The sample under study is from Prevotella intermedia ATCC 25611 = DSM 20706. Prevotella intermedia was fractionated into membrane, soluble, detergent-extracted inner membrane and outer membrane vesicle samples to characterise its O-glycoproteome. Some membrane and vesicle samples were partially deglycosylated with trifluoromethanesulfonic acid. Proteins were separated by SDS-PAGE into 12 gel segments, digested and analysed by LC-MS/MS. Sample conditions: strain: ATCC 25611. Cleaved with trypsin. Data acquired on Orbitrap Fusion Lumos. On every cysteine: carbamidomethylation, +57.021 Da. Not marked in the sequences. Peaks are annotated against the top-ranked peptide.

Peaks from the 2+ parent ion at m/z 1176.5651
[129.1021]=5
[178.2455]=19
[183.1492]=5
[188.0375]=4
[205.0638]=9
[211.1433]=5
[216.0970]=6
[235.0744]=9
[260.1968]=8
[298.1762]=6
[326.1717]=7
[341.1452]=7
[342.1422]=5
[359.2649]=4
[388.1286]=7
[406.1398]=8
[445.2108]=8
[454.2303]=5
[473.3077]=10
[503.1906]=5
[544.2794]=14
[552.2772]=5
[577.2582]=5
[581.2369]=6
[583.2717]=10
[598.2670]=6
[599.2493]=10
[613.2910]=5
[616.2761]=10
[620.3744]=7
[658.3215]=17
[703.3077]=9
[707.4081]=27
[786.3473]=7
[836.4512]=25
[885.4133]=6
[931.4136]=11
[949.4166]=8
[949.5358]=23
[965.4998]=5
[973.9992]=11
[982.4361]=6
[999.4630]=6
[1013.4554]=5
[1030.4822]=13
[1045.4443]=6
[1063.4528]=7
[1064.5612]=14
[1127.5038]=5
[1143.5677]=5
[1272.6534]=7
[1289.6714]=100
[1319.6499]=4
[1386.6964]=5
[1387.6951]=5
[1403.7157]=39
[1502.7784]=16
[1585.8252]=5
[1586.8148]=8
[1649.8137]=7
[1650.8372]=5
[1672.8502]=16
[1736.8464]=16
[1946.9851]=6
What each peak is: y11 (1289.6714) | y12 (1403.7157) | y6 (707.4081) | y7 (836.4512) | y8 (949.5358) | int(PLSM(+15.99)VN) (658.3215) | y13 (1502.7784) | y15 (1736.8464) | y15-CH4SO (1672.8502) | int(PLSM(+15.99)V) (544.2794) | y9 (1064.5612) | y17++ (973.9992) | int(PQDIE) (583.2717) | b6-NH3 (599.2493) | y4 (473.3077) | b6 (616.2761) | b7 (703.3077) | b2 (205.0638) | int(M(+15.99)S) (235.0744) | int(PLSM(+15.99)) (445.2108) | b9 (949.4166) | y2 (260.1968) | b4 (406.1398) | y14 (1649.8137) | b4-H2O (388.1286) | y5 (620.3744) | b8-CH4SO (786.3473) | y11-NH3 (1272.6534) | int(PQD) (341.1452) | b10 (1063.4528) | int(PLS) (298.1762) | b9-CH4SO (885.4133) | b10-H2O (1045.4443) | b6-H2O (598.2670) | y17 (1946.9851) | y1-H2O (129.1021) | int(PL-CO) (183.1492) | y12-NH3 isotope (1387.6951) | int(PL) (211.1433) | b4-CH4SO (342.1422) | b5 (503.1906) | y12-NH3 (1386.6964) | int(PQDI) (454.2303) | b6-CH4SO (552.2772) | y14-CH4SO (1585.8252) | y3 (359.2649)
Sequence: GM(+15.99)SNPLSM(+15.99)VNPQDIESFNVLK
Est. probability: 99%
Next best: -
Calculated monoisotopic mass: 2351.1137 Da; Precursor error: +0.8 ppm; Matched intensity: 81%; Cleavages seen: 16 of 20; Measured neutral mass: 2351.116 Da